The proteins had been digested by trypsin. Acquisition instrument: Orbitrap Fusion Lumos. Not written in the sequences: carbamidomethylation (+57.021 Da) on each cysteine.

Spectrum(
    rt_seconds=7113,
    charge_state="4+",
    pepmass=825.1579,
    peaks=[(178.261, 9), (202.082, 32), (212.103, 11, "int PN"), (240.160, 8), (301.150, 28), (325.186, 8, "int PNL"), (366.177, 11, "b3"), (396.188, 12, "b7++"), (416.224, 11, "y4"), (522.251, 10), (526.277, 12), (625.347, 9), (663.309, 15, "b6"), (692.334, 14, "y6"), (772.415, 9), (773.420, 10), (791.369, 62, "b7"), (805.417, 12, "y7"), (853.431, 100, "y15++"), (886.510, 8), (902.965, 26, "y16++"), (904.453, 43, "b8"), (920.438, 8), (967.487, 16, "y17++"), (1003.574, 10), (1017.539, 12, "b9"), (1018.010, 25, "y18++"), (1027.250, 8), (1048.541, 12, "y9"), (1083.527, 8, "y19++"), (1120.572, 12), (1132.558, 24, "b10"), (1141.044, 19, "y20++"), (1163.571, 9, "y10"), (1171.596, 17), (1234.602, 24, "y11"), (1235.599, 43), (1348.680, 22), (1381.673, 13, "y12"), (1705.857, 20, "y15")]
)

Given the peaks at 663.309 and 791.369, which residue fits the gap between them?
Observed difference: 128.060. Matching residue: glutamine (Q). Residue mass: 128.059.

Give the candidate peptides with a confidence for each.
LHDPAEQILDMTEVPNLFADKDIFESPGR (99%)

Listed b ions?
b3, b6, b7, b8, b9 and b10.

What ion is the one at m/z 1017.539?
m/z 1017.539 is assigned as b9, that is, the first 9 residues (LHDPAEQIL), charge 1+.

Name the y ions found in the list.
y4, y6, y7, y9, y10, y11, y12, y15, y16, y17, y18, y19 and y20.